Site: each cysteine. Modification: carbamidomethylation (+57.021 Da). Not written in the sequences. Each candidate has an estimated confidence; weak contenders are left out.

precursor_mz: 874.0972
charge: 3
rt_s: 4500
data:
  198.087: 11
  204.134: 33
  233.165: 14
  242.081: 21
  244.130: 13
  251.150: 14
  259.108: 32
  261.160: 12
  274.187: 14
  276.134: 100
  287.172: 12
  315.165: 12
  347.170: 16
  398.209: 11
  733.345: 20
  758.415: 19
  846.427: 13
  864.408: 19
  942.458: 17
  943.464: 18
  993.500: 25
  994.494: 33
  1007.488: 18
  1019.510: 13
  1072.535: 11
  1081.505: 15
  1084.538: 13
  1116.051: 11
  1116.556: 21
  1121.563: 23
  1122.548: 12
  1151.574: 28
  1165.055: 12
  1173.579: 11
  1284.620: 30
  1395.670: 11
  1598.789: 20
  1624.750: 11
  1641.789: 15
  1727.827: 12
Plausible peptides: unassigned

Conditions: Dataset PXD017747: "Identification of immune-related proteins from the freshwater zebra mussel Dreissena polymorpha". Biological source: Dreissena polymorpha. Peptides were produced with trypsin as the protease. MS instrument: Q Exactive HF.